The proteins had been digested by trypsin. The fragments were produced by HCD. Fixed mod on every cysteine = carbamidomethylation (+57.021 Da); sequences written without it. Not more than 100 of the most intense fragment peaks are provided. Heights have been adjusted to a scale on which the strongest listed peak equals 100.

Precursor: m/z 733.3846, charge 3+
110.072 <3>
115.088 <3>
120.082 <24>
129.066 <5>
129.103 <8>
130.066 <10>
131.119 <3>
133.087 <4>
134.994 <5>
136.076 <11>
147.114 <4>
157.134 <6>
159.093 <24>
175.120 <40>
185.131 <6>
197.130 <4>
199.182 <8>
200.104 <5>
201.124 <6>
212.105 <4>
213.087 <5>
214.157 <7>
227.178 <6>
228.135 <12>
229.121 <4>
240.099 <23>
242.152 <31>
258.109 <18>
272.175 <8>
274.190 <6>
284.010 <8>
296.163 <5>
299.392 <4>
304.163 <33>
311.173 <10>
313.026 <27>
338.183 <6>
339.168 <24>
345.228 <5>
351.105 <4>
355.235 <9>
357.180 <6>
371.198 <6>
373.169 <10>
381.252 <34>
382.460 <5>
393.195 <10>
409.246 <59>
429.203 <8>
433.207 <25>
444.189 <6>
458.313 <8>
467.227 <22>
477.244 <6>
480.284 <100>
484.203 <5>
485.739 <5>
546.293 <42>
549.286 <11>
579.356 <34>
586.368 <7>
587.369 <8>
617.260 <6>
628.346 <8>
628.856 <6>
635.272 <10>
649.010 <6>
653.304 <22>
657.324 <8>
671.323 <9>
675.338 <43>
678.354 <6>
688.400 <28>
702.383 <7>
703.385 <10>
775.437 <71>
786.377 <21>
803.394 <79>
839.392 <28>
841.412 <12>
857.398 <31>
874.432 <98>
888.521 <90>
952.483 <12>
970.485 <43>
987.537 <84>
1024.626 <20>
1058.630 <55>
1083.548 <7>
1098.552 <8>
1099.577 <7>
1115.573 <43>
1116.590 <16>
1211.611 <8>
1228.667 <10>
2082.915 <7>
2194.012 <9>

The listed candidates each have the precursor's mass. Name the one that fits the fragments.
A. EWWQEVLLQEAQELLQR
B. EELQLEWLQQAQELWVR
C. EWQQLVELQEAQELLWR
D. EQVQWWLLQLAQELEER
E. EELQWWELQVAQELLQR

Choice D (EQVQWWLLQLAQELEER). Series b and y, matched ions: 1 for A, 3 for B, 3 for C, 15 for D and 1 for E.

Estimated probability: 99%
Ion assignments:
m/z 157.134: internal-LA-CO
m/z 159.093: imm. W
m/z 175.120: y1
m/z 185.131: internal-LA
m/z 199.182: internal-LL-CO
m/z 200.104: internal-AQ
m/z 214.157: internal-LQ-CO
m/z 227.178: internal-LL
m/z 228.135: internal-QV
m/z 240.099: b2-H2O
m/z 242.152: internal-LQ
m/z 258.109: b2
m/z 304.163: y2
m/z 339.168: b3-H2O
m/z 355.235: internal-LLQ
m/z 357.180: b3
m/z 371.198: internal-QEL
m/z 373.169: internal-WW
m/z 393.195: y6-H2O^2
m/z 429.203: y7-NH3^2
m/z 433.207: y3
m/z 467.227: b4-H2O
m/z 546.293: y4
m/z 549.286: y9-H2O^2
m/z 653.304: b5-H2O
m/z 657.324: y5-H2O
m/z 671.323: b5
m/z 675.338: y5
m/z 786.377: y6-NH3
m/z 803.394: y6
m/z 839.392: b6-H2O
m/z 857.398: b6
m/z 874.432: y7
m/z 952.483: b7-H2O
m/z 970.485: b7
m/z 1098.552: y9-NH3
m/z 1099.577: precursor^2
m/z 1115.573: y9
m/z 1211.611: b9
m/z 1228.667: y10